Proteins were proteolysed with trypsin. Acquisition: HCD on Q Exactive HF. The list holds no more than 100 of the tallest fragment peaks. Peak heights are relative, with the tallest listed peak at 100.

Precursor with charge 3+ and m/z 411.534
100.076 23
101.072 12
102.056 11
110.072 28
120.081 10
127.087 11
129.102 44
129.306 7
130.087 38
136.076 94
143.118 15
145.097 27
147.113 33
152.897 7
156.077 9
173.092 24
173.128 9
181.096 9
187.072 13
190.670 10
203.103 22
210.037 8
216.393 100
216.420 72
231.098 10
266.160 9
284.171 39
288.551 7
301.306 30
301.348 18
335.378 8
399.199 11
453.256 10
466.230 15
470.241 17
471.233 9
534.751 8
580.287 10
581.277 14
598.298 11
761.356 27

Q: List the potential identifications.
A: ATEGLYQAN(deam)HK (prob. 99%)

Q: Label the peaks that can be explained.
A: 147.113 = y1, 284.171 = y2, 399.199 = y3, 470.241 = y4, 598.298 = y5, 761.356 = y6, 466.230 = y8 2+, 581.277 = y10 2+, 173.092 = b2, 129.102 = y1-H2O, 130.087 = y1-NH3, 266.160 = y2-H2O, 534.751 = b10-H2O 2+, 145.097 = a2, 187.072 = int(EG), 203.103 = int(TE-CO), 231.098 = int(TE), 101.072 = Imm-Q, 102.056 = Imm-E, 110.072 = Imm-H, 136.076 = Imm-Y

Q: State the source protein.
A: Metabotropic glycine receptor (Gpr158, Q8C419), residues 1048 to 1058.

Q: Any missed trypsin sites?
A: Missed sites: 0.

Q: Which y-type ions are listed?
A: y1, y2, y3, y4, y5, y6, y8 and y10.